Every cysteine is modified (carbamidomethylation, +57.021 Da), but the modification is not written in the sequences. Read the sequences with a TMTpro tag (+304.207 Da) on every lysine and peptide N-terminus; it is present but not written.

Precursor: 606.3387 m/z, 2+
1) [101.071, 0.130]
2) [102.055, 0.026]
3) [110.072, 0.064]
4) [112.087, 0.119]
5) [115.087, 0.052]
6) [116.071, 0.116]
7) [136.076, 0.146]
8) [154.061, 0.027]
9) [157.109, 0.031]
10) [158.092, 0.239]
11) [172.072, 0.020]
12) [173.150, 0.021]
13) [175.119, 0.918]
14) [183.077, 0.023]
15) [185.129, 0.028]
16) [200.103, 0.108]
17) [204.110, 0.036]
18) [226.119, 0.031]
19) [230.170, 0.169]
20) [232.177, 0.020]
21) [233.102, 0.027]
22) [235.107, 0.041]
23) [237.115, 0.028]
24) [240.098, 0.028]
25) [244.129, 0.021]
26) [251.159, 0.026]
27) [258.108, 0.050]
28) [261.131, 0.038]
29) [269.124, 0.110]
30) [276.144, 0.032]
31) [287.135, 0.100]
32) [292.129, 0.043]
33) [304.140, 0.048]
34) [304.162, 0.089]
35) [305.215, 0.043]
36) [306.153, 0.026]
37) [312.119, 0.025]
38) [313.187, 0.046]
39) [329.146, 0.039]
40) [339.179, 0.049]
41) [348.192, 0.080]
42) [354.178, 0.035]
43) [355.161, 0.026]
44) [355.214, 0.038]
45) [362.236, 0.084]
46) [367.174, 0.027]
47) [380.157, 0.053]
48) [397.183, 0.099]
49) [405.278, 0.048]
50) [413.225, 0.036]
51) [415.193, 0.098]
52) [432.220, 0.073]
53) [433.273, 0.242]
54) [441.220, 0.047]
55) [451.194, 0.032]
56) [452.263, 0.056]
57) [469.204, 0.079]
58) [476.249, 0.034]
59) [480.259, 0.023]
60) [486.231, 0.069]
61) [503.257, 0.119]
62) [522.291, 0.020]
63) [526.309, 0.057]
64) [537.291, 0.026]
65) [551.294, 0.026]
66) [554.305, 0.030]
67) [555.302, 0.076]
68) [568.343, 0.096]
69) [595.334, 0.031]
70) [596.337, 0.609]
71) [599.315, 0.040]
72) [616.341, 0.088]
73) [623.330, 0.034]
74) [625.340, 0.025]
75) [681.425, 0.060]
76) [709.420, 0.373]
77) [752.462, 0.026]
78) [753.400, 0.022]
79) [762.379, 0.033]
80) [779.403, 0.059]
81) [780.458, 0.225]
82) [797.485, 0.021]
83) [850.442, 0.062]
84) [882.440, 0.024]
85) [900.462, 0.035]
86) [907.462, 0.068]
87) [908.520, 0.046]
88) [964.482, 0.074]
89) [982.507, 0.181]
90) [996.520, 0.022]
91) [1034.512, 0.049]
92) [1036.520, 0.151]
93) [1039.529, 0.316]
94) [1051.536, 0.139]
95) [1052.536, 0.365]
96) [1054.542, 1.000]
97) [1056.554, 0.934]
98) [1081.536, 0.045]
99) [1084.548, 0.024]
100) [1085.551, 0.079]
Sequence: GAYLAQER
Confidence in the match: 99%
Error: -0.2 ppm | Backbone bonds with an ion: 7 of 7 | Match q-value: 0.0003 | Taxon: Homo sapiens | Precursor neutral mass: 1210.663 Da | Order taken from the database: none
Fragment assignments:
- immonium Q, 101.071
- immonium E, 102.055
- immonium R-NH3, 112.087
- immonium Y, 136.076
- y1-H2O, 157.109
- y1-NH3, 158.092
- y1, 175.119
- y2-NH3, 287.135
- y2, 304.162
- cleaved tag, 305.215
- int LAQ, 313.187
- int AQE, 329.146
- int AYL, 348.192
- b1, 362.236
- a2, 405.278
- y3-NH3, 415.193
- y3, 432.220
- b2, 433.273
- int YLAQ, 476.249
- y4-NH3, 486.231
- y4, 503.257
- a3, 568.343
- b3, 596.337
- y5-NH3, 599.315
- y5, 616.341
- a4, 681.425
- b4, 709.420
- a5, 752.462
- y6-NH3, 762.379
- y6, 779.403
- b5, 780.458
- y7, 850.442
- b6, 908.520

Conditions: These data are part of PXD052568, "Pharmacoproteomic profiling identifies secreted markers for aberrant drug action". The material is from Homo sapiens. The sample: strain: HepaRG. The proteins underwent trypsin digestion.